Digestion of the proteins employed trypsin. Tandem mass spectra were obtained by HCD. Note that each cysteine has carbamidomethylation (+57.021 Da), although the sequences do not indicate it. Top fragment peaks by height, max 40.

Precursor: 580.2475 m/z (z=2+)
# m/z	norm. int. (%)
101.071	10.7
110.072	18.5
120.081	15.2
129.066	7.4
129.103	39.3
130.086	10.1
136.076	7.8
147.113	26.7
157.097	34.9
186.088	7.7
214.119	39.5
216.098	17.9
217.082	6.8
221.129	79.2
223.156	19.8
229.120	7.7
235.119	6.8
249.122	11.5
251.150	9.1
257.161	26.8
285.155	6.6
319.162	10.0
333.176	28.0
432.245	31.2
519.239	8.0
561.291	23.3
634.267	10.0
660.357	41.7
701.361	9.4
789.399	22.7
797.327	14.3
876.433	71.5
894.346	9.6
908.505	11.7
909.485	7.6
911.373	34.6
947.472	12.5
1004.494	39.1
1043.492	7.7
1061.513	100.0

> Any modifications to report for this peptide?
Modifications to report: none.

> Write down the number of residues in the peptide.
The peptide has 9 residues.

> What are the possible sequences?
* TFNYDNEEK (prob. 99%)

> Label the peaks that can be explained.
120.081 immonium F | 129.103 y1-H2O | 130.086 y1-NH3 | 136.076 immonium Y | 147.113 y1 | 221.129 a2 | 249.122 b2 | 519.239 y4 | 634.267 y5 | 797.327 y6 | 894.346 y7-NH3 | 911.373 y7

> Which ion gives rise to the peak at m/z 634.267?
The m/z 634.267 peak is y5, meaning the last 5 residues (DNEEK), charge 1+.